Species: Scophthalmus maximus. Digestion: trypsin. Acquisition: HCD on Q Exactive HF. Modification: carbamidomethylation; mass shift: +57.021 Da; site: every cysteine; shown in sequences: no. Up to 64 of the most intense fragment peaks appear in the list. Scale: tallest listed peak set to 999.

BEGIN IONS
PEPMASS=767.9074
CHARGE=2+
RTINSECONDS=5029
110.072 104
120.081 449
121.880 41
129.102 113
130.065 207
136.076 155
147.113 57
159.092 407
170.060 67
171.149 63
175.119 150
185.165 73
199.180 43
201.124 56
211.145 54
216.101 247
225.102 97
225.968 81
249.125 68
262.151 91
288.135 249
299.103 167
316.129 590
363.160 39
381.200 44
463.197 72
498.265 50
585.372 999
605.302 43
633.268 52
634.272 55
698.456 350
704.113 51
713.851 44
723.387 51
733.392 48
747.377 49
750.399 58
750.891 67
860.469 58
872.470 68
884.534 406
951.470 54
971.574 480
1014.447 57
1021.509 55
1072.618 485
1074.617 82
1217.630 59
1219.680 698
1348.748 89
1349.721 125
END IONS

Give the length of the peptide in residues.
12 residues long.

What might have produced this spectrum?
WEFTSWIPLLSR, near certain

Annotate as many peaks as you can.
y1 175.119; y2 262.151; y5 585.372; y6 698.456; y7 884.534; y8 971.574; y9 1072.618; y10 1219.680; b2 316.129; b3 463.197; b5-H2O 633.268; a2 288.135; int. LS 201.124; int. IP 211.145; int. FT 249.125; imm(F) 120.081; imm(W) 159.092

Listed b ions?
b2 and b3.

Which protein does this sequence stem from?
Ankyrin repeat domain 13A (ANKRD13A, A0A8D3AT20), residues 133 to 144; the same sequence is also encoded elsewhere (other genes: 1).

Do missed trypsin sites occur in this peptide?
None were missed.